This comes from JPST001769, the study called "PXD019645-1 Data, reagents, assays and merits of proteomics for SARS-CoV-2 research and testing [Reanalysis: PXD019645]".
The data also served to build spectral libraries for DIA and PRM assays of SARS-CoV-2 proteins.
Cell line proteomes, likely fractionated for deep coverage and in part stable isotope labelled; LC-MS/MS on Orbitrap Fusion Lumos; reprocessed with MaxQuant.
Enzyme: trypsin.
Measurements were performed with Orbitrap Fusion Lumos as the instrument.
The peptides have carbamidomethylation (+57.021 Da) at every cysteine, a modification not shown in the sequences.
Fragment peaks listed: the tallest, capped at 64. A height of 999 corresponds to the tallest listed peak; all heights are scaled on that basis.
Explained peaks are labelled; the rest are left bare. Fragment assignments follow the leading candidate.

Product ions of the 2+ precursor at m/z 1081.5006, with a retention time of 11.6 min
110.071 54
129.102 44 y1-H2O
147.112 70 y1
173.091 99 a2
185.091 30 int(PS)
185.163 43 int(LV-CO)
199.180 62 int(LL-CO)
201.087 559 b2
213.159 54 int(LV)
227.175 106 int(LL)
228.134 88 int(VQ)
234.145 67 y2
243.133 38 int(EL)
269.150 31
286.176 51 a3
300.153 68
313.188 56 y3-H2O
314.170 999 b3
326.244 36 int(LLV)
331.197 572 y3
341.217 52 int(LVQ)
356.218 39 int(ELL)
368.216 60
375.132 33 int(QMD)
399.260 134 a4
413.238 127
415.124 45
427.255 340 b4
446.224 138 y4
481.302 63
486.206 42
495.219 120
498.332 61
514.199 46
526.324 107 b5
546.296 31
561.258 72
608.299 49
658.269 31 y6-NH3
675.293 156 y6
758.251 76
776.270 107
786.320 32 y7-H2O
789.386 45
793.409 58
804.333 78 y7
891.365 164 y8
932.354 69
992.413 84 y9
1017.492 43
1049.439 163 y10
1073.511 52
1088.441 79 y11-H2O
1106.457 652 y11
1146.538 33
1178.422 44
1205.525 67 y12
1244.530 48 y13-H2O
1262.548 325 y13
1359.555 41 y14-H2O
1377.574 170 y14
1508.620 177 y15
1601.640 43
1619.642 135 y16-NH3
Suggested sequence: AELLVQMDGVGGTSENDDPSK
Confidence: 99%
Mods: none | Molecular formula: C88H144N24O37S | Backbone bonds with an ion: 18 of 20 | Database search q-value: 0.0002 | Measured neutral mass: 2160.987 Da